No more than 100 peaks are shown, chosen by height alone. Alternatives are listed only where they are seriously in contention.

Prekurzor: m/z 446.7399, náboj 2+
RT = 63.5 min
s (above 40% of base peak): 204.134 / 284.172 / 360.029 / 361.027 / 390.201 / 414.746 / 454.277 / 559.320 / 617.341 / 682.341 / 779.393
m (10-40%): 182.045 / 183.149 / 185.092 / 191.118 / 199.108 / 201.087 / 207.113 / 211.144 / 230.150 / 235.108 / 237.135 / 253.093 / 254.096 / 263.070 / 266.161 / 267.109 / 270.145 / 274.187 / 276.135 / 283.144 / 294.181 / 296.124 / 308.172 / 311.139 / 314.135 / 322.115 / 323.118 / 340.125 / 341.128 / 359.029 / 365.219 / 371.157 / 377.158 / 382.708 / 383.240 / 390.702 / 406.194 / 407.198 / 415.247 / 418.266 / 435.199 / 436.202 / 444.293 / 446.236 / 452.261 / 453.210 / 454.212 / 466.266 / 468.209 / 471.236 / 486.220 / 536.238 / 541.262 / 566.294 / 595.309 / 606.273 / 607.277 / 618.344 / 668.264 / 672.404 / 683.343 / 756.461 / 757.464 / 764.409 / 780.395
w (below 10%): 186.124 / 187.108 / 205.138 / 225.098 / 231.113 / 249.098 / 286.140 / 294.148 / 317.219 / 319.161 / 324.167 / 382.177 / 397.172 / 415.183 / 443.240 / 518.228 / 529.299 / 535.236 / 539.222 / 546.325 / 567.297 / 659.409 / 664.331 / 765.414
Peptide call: IPSETAFK
Chance of being right: 90%
PTMs: none | Chemical formula: C41H65N9O13 | Bond coverage: 6 of 7 | Protein match: magnesium chelatase (bchH-3, H2VFJ9) | Observed mass: 891.465 Da | Order not fixed by the main ion series: F7-K8
Explained peaks: {"183.149": "a(2)", "211.144": "b(2)", "294.181": "y(2)", "296.124": "PSE-H2O internal", "314.135": "PSE internal", "365.219": "y(3)", "390.201": "y(7)++", "390.702": "y(7)++ isotope", "415.183": "PSET internal", "466.266": "y(4)", "486.220": "PSETA internal", "595.309": "y(5)", "664.331": "y(6)-H2O", "682.341": "y(6)", "683.343": "y(6) isotope", "779.393": "y(7)", "780.395": "y(7) isotope"}
Probably mixed in: KSVHEPLQTGLK (3+), giving y(3) 317.219, y(4) 418.266, b(4) 452.261, y(5) 546.325, y(6) 659.409, y(7) 756.461

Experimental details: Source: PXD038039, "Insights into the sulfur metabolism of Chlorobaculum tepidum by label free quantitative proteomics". This sample is of Chlorobaculum tepidum TLS origin. Conditions of this sample: material: whole cell lysate; time: 20 hours post incubation. The proteins were cleaved with trypsin. These are HCD spectra.